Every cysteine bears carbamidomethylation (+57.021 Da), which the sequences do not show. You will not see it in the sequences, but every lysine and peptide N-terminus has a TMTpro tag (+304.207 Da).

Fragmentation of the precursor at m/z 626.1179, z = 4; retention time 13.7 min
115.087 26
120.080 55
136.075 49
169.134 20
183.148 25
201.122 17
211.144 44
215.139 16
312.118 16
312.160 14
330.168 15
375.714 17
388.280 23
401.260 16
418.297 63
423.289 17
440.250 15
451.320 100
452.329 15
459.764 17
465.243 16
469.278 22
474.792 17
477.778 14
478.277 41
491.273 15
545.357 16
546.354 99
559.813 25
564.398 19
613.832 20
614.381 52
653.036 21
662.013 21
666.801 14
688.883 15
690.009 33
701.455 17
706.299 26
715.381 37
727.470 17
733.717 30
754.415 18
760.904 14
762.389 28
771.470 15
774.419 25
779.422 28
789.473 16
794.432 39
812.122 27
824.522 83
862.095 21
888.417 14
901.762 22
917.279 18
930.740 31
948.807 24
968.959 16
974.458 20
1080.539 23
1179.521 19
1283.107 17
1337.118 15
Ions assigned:
m/z 136.075: Y immonium
m/z 330.168: internal-DIT
m/z 418.297: b1
m/z 451.320: y1
m/z 546.354: b2
m/z 614.381: y2
m/z 727.470: y3
m/z 771.470: b4
m/z 824.522: y4
Plausible peptides:
  LQPQTTYDITVLPIYK - probable, 90%
Modifications: only the fixed ones; Elemental formula: C105[13C]14H191N21[15N]4O32; Precursor error: -0.5 ppm; Matched intensity: 29%; Protein's organism: Homo sapiens; Neutral mass: 2500.442 Da; Stretches of unproven order: P3-Q4, T5-L12

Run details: The sample derives from Homo sapiens. Sample conditions: run type: fraction series; material: spinal cord tissue; extract: high-pH reversed-phase peptide fraction; fraction: 23. Proteolysis: trypsin. The instrument in this experiment was Orbitrap Astral; ions were fragmented by HCD.